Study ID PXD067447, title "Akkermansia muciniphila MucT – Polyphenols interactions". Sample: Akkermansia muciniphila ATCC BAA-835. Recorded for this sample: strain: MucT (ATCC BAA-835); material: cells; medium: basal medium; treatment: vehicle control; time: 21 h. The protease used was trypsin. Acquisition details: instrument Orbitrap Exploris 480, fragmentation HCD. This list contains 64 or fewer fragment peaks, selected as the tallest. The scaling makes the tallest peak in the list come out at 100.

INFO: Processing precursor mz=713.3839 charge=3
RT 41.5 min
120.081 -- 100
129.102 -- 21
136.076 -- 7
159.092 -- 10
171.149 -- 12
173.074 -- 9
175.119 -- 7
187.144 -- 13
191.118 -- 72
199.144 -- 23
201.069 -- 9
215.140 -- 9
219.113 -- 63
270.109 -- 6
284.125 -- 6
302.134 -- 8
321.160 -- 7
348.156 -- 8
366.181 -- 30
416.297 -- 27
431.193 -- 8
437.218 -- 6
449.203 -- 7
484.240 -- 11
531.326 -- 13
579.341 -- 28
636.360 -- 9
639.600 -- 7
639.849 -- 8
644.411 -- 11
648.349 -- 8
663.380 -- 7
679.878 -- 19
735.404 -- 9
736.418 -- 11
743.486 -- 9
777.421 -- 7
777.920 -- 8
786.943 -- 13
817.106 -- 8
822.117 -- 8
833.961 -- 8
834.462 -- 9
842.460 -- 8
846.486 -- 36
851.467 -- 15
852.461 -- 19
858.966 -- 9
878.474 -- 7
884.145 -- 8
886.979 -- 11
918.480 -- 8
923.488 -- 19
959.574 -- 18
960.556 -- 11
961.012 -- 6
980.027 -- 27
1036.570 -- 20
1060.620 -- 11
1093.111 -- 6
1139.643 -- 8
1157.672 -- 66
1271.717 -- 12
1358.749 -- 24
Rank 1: AFFAETISNPTLCVLDIRK (99%)
Chemical formula: C97H156N24O28S
Calculated monoisotopic mass: 2137.1242 Da
Precursor mass error: +2.7 ppm
Bond coverage: 15 of 18
Source protein: O-acetylhomoserine/O-acetylserine sulfhydrylase (Amuc_0790, B2UQ89)
Species: Akkermansia muciniphila
Order not shown by the fragments: A1-F2, I17-K19
Fragment assignments:
120.081 -- 100 (immonium F)
129.102 -- 21 (y1-H2O)
136.076 -- 7 (?)
159.092 -- 10 (?)
171.149 -- 12 (?)
173.074 -- 9 (?)
175.119 -- 7 (?)
187.144 -- 13 (int(TI-CO))
191.118 -- 72 (a2)
199.144 -- 23 (?)
201.069 -- 9 (?)
215.140 -- 9 (int(TI))
219.113 -- 63 (b2)
270.109 -- 6 (?)
284.125 -- 6 (int(AET-H2O))
302.134 -- 8 (int(AET))
321.160 -- 7 (?)
348.156 -- 8 (int(FAE))
366.181 -- 30 (b3)
416.297 -- 27 (y3)
431.193 -- 8 (int(CVLD))
437.218 -- 6 (b4)
449.203 -- 7 (int(FAET))
484.240 -- 11 (?)
531.326 -- 13 (y4)
579.341 -- 28 (y10^2)
636.360 -- 9 (y11^2)
639.600 -- 7 (?)
639.849 -- 8 (?)
644.411 -- 11 (y5)
648.349 -- 8 (?)
663.380 -- 7 (?)
679.878 -- 19 (y12^2)
735.404 -- 9 (?)
736.418 -- 11 (y13^2)
743.486 -- 9 (y6)
777.421 -- 7 (?)
777.920 -- 8 (?)
786.943 -- 13 (y14^2)
817.106 -- 8 (?)
822.117 -- 8 (?)
833.961 -- 8 (?)
834.462 -- 9 (?)
842.460 -- 8 (y15-H2O^2)
846.486 -- 36 (y7)
851.467 -- 15 (y15^2)
852.461 -- 19 (?)
858.966 -- 9 (?)
878.474 -- 7 (y16-NH3^2)
884.145 -- 8 (?)
886.979 -- 11 (y16^2)
918.480 -- 8 (?)
923.488 -- 19 (?)
959.574 -- 18 (y8)
960.556 -- 11 (?)
961.012 -- 6 (?)
980.027 -- 27 (?)
1036.570 -- 20 (?)
1060.620 -- 11 (y9)
1093.111 -- 6 (?)
1139.643 -- 8 (?)
1157.672 -- 66 (y10)
1271.717 -- 12 (y11)
1358.749 -- 24 (y12)